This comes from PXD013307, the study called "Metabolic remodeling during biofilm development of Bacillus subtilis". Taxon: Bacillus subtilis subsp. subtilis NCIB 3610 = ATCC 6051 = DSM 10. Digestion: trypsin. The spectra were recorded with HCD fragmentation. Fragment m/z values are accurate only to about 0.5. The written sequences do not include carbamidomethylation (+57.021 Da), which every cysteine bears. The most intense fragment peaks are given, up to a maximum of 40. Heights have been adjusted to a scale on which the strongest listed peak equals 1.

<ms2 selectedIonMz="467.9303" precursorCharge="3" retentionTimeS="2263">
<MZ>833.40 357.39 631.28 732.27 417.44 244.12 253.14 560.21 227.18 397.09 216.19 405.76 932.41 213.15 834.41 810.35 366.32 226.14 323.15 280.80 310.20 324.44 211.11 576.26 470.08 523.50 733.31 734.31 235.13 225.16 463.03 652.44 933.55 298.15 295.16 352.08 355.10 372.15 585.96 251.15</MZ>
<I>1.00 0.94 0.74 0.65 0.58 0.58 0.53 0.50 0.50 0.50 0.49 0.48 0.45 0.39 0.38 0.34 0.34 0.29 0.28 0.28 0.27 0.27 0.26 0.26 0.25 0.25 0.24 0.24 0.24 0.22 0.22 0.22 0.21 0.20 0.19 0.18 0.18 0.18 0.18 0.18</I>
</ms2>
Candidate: NELLVTTAYHLK
Confidence: near certain
Calculated mass: 1400.7664 Da
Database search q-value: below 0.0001
Protein match: Purine catabolism regulatory protein (pucR, O32138)
Position in protein: 46-57
Observed mass: 1400.769 Da
Order taken from the database: N1-E2, H10-K12
What each peak is: {"833.40": "y7", "631.28": "y5", "732.27": "y6", "417.44": "y7++", "244.12": "b2", "560.21": "y4", "397.09": "y3", "932.41": "y8", "834.41": "y7 iso1", "280.80": "y4++", "470.08": "b4", "523.50": "y9++", "733.31": "y6 iso1", "933.55": "y8 iso1"}